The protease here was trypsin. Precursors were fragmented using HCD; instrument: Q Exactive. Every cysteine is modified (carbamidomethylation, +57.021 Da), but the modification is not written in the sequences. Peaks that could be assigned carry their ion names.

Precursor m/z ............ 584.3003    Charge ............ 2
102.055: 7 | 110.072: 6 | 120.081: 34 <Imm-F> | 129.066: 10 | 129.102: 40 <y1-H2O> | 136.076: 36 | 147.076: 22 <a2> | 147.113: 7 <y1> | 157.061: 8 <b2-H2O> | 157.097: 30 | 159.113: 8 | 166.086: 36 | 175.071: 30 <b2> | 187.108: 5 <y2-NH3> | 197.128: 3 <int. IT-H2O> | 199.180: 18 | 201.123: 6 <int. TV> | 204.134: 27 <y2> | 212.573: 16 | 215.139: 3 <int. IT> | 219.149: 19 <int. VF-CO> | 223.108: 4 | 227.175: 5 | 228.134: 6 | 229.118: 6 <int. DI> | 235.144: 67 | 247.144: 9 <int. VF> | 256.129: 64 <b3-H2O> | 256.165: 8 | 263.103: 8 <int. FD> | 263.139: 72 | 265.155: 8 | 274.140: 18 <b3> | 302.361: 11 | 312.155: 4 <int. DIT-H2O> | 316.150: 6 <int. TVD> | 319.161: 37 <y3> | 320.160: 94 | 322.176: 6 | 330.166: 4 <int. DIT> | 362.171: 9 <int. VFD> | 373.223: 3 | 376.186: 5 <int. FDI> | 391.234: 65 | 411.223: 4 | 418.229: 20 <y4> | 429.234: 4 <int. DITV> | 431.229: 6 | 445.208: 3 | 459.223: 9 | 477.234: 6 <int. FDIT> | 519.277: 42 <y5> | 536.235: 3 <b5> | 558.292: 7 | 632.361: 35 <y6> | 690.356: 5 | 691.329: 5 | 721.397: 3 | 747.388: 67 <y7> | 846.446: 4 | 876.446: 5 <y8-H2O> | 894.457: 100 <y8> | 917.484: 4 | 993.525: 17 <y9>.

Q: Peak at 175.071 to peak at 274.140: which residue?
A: Gap of 99.069 observed, consistent with residue mass 99.068 for valine (V).

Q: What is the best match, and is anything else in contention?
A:
1. SSVFDITVDGK - 0.99

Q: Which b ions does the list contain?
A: b2, b3 and b5.

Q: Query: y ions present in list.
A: y1, y2, y3, y4, y5, y6, y7, y8 and y9.

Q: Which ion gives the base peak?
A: The peak at m/z 894.457 is the ion y8, which here means the last 8 residues (FDITVDGK), charge 1+.

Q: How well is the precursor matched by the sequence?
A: Compared with the calculated m/z (584.2982), the error amounts to +3.5 ppm.